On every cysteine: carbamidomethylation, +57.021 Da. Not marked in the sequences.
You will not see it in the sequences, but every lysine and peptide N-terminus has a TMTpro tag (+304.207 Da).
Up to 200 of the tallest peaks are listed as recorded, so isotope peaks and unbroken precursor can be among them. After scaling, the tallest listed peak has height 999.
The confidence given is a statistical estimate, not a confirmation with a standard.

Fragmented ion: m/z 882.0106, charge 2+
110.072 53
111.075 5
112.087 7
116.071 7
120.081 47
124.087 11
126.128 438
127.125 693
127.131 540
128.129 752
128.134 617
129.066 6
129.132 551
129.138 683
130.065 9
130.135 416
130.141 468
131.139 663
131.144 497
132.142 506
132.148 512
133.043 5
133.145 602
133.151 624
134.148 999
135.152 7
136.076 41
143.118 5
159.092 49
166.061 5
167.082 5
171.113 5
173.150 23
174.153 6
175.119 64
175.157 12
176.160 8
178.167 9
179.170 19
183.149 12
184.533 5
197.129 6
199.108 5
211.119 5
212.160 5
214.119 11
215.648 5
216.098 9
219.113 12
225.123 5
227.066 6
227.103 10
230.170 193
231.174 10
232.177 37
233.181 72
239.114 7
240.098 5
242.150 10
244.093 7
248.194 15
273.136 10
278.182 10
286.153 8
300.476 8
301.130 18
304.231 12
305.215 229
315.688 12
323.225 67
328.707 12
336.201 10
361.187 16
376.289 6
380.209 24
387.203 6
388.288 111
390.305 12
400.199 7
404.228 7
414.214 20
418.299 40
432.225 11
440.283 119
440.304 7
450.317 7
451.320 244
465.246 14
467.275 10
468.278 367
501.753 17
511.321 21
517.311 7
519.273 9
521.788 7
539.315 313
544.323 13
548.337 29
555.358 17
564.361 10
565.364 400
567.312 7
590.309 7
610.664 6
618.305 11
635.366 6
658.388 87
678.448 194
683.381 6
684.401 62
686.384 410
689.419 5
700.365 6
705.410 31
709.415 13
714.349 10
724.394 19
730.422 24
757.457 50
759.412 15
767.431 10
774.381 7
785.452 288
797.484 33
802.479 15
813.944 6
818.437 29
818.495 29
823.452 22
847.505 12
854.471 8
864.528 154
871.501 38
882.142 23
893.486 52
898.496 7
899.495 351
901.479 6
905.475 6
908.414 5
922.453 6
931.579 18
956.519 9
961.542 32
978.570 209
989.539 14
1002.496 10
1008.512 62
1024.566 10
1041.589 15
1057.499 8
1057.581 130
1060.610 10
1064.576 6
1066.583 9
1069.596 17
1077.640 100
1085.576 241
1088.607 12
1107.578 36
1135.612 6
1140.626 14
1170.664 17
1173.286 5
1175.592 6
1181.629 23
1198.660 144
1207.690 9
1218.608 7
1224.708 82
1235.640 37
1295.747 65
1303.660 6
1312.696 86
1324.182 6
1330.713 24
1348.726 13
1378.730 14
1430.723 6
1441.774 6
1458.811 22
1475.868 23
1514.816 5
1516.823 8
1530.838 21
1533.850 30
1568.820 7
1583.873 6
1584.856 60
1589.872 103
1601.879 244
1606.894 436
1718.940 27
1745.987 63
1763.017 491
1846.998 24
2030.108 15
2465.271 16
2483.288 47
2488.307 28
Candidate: YAFVNWINK
Confidence: 99%
Other possibilities: none close
Mods: only the fixed ones; Chemical formula: C73[13C]14H129N15[15N]4O19; Matched intensity: 82%; Bonds covered: 8 of 8; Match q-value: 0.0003; From protein: Plastin-3 (PLS3, A0A9F2PLN9); Location: 125-133; Neutral mass: 1762.007 Da; Order taken from the database: none
Fragment matches: F immonium = 120.081, reporter = 126.128, reporter = 127.125, reporter = 127.131, reporter = 128.129, reporter = 128.134, reporter = 129.132, reporter = 129.138, reporter = 130.135, reporter = 130.141, reporter = 131.139, reporter = 131.144, reporter = 132.142, reporter = 132.148, reporter = 133.145, reporter = 133.151, reporter = 134.148, reporter = 135.152, Y immonium = 136.076, W immonium = 159.092, internal-VN = 214.119, internal-AF = 219.113, internal-NW-CO = 273.136, internal-NW = 301.130, cleaved tag = 305.215, internal-FVN = 361.187, internal-VNW = 400.199, internal-NWI = 414.214, internal-AFVN = 432.225, a1 = 440.283, y1 = 451.320, b1 = 468.278, a2 = 511.321, b2 = 539.315, y2-NH3 = 548.337, y2 = 565.364, a3 = 658.388, y3 = 678.448, b3 = 686.384, a4 = 757.457, b4 = 785.452, y4-NH3 = 847.505, y4 = 864.528, a5 = 871.501, b5 = 899.495, y5-NH3 = 961.542, y5 = 978.570, a6 = 1057.581, y6-NH3 = 1060.610, y6 = 1077.640, b6 = 1085.576, a7 = 1170.664, b7-NH3 = 1181.629, b7 = 1198.660, y7-NH3 = 1207.690, y7 = 1224.708, y8 = 1295.747, b8 = 1312.696, precursor = 1763.017

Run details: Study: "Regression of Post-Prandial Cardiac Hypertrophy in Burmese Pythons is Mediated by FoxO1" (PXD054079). This one is from Python bivittatus. The proteins underwent trypsin digestion. Mass spectrometer used: Q Exactive HF-X. Peaks come from MaxQuant's processed lists, in which most multiply charged fragments are given as 1+.